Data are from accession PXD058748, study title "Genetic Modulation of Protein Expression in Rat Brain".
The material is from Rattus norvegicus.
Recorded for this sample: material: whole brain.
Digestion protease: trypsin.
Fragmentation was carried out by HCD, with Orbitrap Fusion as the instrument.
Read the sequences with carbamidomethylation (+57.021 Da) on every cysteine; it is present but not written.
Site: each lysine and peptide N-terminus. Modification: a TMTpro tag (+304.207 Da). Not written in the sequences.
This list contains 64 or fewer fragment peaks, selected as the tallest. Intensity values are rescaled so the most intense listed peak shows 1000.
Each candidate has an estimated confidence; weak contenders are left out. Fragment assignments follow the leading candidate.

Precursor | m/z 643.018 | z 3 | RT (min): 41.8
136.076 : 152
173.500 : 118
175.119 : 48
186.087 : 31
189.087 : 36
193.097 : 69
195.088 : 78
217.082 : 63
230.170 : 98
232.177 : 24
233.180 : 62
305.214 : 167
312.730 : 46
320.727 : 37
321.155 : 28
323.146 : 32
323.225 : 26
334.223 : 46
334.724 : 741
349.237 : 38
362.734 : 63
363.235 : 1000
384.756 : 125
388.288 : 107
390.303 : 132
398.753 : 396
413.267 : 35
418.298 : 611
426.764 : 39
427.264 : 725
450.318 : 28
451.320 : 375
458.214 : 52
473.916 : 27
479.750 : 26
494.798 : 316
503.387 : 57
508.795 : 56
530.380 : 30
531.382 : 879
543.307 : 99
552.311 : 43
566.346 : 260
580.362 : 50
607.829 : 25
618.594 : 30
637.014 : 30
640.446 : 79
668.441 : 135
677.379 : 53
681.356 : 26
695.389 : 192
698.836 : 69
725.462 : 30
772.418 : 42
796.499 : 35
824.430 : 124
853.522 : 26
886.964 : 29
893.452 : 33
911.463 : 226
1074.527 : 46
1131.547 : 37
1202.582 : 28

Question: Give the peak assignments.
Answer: 451.320 [y1] | 566.346 [y2] | 695.389 [y3] | 824.430 [y4] | 911.463 [y5] | 1074.527 [y6] | 1131.547 [y7] | 1202.582 [y8] | 698.836 [y10^2+] | 418.298 [b1] | 531.382 [b2] | 668.441 [b3] | 334.724 [b3^2+] | 725.462 [b4] | 363.235 [b4^2+] | 796.499 [b5] | 398.753 [b5^2+] | 853.522 [b6] | 427.264 [b6^2+] | 508.795 [b7^2+] | 552.311 [b8^2+] | 681.356 [b10^2+] | 677.379 [y3-18] | 893.452 [y5-18] | 543.307 [b8-18^2+] | 607.829 [b9-18^2+] | 390.303 [a1] | 503.387 [a2] | 640.446 [a3] | 637.014 [p-18^3+] | 186.087 [internal GAG] | 189.087 [internal SE-28] | 195.088 [internal HG] | 217.082 [internal SE] | 323.146 [internal HGAG] | 136.076 [Imm-Y] | 305.214 [intact tag]

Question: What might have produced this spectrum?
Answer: IIHGAGYSEEDK
Probability: 0.99

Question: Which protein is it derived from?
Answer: Guanine nucleotide-binding protein subunit alpha-11 (Gna11, Q9JID2), residues 61 to 72.